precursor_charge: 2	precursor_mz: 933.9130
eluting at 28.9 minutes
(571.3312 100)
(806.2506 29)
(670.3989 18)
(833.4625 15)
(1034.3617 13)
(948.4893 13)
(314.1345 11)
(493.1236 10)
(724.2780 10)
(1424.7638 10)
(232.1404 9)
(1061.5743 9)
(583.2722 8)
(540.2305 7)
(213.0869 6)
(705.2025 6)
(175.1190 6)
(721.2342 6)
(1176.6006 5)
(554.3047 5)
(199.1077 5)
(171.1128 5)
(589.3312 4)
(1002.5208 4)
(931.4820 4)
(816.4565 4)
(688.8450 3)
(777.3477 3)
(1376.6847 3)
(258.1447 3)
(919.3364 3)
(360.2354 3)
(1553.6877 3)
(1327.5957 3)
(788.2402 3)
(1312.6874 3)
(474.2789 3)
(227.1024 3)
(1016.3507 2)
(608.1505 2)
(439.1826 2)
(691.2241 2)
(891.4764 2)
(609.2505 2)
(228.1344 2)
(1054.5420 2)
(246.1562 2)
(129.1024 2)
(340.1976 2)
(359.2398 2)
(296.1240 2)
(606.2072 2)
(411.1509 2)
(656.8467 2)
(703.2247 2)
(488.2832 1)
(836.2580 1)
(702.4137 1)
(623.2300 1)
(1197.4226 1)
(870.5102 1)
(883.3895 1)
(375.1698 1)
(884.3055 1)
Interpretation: TPDPEC[Trioxidation]DLDYVPNKGR
Confidence in the match: 0.90
Modified residues: trioxidation on C6
Calculated mass: 1865.8102 Da
Error: +0.7 ppm
Species: Acetivibrio thermocellus
Residues whose order the peaks leave open: P4-E5
Ions assigned: a2 at 171.1128; y1 at 175.1190; b2 at 199.1077; internal PD at 213.0869; internal PE at 227.1024; y2 at 232.1404; b3-H2O at 296.1240; b3 at 314.1345; internal PNK at 340.1976; y3 at 360.2354; internal PDPE at 439.1826; y4 at 474.2789; internal DPEC[Trioxidation] at 493.1236; b5 at 540.2305; y5-NH3 at 554.3047; y5 at 571.3312; internal PEC[Trioxidation]DL at 606.2072; y6 at 670.3989; b6 at 691.2241; internal PDPEC[Trioxidation]D at 705.2025; internal PEC[Trioxidation]DLD at 721.2342; y13++ at 777.3477; b7-H2O at 788.2402; b7 at 806.2506; y7 at 833.4625; y15++ at 883.3895; b8 at 919.3364; y8 at 948.4893; b9-H2O at 1016.3507; b9 at 1034.3617; y9 at 1061.5743; y10 at 1176.6006; b10 at 1197.4226; y11 at 1327.5957; y13 at 1553.6877

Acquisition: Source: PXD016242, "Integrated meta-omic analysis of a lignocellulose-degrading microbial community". The sample: organism: SEM1b microbial consortium (Ruminiclostridium thermocellum, Coprothermobacter proteolyticus, Methanothermobacter thermautotrophicus and others); material: cells from culture; medium: spruce cellulose medium; time: 23 h. The proteins underwent trypsin digestion. Mass spectrometer: Q Exactive. Fragmentation method: HCD.